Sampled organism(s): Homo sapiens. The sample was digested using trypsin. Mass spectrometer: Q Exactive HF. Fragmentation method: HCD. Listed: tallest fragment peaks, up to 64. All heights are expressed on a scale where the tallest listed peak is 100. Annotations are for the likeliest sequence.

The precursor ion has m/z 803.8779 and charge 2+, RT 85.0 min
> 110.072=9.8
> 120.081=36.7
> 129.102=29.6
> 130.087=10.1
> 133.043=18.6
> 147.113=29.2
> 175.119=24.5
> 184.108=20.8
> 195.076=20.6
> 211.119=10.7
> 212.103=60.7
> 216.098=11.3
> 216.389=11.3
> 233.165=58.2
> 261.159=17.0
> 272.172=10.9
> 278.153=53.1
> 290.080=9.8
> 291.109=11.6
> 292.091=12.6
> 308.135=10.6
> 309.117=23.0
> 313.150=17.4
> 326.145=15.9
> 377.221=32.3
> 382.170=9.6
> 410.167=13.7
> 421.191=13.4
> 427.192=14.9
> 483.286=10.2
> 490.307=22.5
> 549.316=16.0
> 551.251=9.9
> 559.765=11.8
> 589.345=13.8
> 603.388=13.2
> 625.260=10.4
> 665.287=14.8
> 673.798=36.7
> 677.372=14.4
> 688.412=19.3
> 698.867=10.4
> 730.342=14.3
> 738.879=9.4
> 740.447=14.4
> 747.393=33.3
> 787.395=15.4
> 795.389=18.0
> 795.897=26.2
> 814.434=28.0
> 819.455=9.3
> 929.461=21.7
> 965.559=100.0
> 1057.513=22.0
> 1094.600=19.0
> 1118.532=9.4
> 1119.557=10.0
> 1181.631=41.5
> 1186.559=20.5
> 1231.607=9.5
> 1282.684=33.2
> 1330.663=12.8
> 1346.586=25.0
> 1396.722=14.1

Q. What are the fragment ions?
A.
175.119	y1+
549.316	y4+
677.372	y5+
814.434	y6+
929.461	y7+
1057.513	y8+
1186.559	y9+
1346.586	y10+
673.798	y10++
730.342	y11++
261.159	b2+
421.191	b3+
665.287	y10-NH3++
233.165	a2+
110.072	H immonium
120.081	F immonium
133.043	C(cam) immonium

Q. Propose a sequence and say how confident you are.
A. FIC(cam)EQDHQNFLR
Estimated confidence: almost certain
Probably mixed in: NPNTSEPQHLLVMK/2 at m/z 804.42, with y1+ 147.113, b2+ 212.103, y2+ 278.153, b3+ 326.145, y3+ 377.221, b4+ 427.192, y4+ 490.307, y5+ 603.388, y6+ 740.447, y8+ 965.559, y9+ 1094.600, y10+ 1181.631, b11+ 1231.607, y11+ 1282.684, y12+ 1396.722